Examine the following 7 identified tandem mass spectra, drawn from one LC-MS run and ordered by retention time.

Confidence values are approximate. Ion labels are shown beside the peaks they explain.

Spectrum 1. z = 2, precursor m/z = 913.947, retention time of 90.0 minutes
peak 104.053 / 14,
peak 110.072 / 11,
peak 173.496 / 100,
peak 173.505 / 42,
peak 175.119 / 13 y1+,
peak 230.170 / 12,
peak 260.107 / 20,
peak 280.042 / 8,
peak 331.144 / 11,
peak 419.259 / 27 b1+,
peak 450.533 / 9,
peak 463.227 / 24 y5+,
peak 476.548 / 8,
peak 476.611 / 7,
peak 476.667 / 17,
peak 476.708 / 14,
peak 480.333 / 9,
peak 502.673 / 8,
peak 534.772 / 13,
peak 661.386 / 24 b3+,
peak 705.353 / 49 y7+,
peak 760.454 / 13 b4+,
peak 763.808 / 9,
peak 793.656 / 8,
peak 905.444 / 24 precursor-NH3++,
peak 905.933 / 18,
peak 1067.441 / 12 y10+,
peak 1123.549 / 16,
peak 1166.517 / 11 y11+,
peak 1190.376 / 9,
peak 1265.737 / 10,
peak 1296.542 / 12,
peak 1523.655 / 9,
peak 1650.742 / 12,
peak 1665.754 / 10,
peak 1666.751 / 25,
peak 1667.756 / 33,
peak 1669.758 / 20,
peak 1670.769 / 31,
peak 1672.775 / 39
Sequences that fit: {"(tmtpro)-NLEVSC(cam)DLESGGSR": "highly likely, 90%"}

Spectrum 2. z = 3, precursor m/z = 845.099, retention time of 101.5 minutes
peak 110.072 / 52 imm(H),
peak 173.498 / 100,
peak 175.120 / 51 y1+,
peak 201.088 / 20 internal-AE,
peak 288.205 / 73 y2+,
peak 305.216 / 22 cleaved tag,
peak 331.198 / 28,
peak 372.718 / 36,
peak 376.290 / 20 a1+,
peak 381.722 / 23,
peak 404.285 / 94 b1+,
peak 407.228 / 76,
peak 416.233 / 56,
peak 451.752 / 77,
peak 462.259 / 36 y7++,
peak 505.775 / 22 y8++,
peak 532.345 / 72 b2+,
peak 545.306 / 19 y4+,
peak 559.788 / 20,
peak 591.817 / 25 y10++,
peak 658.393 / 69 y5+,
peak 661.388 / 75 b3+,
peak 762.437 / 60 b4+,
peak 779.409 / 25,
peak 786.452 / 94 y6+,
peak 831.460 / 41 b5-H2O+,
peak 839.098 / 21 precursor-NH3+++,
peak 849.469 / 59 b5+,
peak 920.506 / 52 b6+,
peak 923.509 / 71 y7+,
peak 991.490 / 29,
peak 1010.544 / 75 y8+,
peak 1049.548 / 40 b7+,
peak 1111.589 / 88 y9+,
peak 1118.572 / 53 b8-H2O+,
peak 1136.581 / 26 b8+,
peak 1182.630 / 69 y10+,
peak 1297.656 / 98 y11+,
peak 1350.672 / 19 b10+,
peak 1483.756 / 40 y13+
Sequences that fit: {"(tmtpro)-VQETSAESVDATSHQLQELR selected as M+1": "highly likely, 90%"}

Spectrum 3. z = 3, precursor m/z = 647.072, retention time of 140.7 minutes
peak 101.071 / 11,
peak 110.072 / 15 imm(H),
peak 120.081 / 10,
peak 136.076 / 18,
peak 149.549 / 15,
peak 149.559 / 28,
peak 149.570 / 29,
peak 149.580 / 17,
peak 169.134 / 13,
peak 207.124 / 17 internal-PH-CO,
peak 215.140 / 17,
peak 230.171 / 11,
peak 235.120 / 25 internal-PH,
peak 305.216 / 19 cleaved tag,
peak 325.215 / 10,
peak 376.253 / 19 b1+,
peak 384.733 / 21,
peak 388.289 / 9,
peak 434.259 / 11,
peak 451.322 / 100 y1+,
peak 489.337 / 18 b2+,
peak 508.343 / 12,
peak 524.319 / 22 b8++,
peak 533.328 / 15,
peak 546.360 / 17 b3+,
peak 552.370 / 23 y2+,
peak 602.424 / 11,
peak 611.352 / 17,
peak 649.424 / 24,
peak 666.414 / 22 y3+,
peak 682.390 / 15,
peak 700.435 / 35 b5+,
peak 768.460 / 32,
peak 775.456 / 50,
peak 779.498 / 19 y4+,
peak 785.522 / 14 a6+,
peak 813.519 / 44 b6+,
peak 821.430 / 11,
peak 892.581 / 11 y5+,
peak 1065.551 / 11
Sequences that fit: {"(tmtpro)-ALGPGIPHIINTK(tmtpro)": "almost certain, 99%"}

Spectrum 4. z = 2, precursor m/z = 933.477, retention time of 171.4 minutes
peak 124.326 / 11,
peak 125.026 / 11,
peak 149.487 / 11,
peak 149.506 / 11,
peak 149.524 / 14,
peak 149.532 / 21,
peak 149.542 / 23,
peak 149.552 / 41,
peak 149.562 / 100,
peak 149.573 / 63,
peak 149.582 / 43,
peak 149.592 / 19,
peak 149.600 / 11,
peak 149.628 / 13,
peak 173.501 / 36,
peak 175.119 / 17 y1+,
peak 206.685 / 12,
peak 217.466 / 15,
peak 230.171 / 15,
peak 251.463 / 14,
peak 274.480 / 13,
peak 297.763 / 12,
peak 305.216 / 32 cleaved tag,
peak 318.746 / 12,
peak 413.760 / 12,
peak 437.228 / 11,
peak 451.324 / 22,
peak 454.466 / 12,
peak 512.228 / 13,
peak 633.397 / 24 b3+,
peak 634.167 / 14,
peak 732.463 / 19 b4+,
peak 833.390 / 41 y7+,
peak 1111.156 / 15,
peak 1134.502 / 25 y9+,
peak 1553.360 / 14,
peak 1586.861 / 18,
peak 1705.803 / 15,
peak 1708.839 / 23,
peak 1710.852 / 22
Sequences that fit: {"(tmtpro)-TNLVWDEASGQWR": "highly likely, 90%"}

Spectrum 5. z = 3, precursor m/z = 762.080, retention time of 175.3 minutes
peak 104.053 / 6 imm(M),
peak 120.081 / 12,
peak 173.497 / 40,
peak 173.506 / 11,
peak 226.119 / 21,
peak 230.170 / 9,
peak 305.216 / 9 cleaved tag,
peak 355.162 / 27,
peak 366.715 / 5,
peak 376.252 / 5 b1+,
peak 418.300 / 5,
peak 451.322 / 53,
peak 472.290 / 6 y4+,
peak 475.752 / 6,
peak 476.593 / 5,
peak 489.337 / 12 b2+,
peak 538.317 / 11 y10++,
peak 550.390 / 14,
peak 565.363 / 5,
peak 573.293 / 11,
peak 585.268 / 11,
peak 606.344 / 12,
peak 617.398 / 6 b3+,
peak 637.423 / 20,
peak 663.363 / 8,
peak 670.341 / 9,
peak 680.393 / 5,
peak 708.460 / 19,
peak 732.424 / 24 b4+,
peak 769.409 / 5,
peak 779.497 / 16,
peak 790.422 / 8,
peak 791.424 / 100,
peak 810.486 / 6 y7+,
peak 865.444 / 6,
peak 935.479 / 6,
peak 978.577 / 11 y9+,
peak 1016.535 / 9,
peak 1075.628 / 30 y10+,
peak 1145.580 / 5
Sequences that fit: {"(tmtpro)-ALQDMSSTAPPAPLQPSIR": "highly likely, 90%"}

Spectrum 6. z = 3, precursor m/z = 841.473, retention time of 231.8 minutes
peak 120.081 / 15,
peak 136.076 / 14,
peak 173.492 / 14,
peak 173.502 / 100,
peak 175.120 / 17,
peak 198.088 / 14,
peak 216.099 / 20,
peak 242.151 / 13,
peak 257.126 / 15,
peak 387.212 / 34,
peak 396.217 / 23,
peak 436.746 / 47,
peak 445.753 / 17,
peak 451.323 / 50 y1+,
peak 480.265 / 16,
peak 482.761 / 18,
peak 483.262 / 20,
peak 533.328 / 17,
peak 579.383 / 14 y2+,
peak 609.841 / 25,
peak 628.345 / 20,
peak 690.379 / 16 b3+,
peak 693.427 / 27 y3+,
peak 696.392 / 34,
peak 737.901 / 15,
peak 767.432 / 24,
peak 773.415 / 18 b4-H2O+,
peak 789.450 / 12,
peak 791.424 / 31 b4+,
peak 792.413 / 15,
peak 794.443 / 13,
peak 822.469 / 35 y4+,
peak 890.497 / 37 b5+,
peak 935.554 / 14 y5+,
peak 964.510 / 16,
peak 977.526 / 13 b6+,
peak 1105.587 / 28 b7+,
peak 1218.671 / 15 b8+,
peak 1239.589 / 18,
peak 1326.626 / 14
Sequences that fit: {"(tmtpro)-EQQTVSQLQQLLENQK(tmtpro)": "almost certain, 99%"}

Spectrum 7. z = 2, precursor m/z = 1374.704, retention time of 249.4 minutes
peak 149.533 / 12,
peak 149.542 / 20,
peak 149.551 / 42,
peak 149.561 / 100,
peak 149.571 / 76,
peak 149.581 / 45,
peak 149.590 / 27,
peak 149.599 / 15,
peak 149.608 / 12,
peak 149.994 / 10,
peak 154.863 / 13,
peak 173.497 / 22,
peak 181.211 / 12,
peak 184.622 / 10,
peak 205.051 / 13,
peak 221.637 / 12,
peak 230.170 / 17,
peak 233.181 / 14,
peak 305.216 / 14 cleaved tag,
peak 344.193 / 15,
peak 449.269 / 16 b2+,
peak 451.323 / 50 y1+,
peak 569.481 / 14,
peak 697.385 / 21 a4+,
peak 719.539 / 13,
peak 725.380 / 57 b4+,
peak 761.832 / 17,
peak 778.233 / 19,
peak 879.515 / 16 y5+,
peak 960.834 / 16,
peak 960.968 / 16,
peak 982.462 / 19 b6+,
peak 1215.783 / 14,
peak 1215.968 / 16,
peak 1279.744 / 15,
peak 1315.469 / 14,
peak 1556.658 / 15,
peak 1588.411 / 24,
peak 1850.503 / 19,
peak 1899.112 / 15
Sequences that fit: {"(tmtpro)-GSFEPC(cam)PDYILGQTAEIDK(tmtpro)": "highly likely, 90%"}

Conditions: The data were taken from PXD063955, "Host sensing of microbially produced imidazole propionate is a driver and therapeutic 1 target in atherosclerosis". Sample from Mus musculus. Enzyme used for proteolysis: trypsin. The fragmentation method was HCD, and the measurements were made on Orbitrap Fusion.